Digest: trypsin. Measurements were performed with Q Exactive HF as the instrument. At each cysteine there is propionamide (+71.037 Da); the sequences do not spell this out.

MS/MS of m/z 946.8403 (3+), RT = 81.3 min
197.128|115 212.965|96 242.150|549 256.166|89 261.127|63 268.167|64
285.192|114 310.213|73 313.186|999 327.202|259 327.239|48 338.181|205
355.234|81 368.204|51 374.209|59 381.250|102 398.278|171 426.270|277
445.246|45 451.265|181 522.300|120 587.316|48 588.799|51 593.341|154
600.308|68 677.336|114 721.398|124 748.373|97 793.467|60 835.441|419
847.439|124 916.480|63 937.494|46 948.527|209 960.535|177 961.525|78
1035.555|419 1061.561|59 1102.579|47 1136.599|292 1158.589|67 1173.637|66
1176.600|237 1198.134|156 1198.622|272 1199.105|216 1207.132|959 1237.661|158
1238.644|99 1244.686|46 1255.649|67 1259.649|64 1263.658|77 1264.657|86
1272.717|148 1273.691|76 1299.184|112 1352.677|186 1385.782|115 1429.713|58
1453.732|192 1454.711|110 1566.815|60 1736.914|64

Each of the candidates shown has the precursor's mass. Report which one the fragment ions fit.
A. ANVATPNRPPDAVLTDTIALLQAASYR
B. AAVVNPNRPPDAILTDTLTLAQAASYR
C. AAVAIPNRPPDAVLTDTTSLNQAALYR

The answer is AAVAIPNRPPDAVLTDTTSLNQAALYR, option C. In terms of matched b and y ions, the counts are 2 for A, 4 for B and 27 for C.

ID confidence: firm
Ions assigned: 242.150 [b3+] | 256.166 [int. AAL] | 285.192 [a4+] | 313.186 [b4+] | 338.181 [y2+] | 355.234 [int. AVAI] | 368.204 [int. PNR] | 381.250 [int. VAIP] | 398.278 [a5+] | 426.270 [b5+] | 451.265 [y3+] | 522.300 [y4+] | 587.316 [b12++] | 593.341 [y5+] | 677.336 [int. PNRPPD] | 721.398 [y6+] | 793.467 [b8+] | 835.441 [y7+] | 937.494 [b19-NH3++] | 948.527 [y8+] | 1035.555 [y9+] | 1102.579 [b11+] | 1136.599 [y10+] | 1158.589 [y21++] | 1173.637 [b12+] | 1198.134 [y22-H2O++] | 1198.622 [y22-NH3++] | 1207.132 [y22++] | 1237.661 [y11+] | 1263.658 [y23++] | 1272.717 [b13+] | 1299.184 [y24++] | 1352.677 [y12+] | 1385.782 [b14+] | 1453.732 [y13+] | 1566.815 [y14+] | 1736.914 [y16+]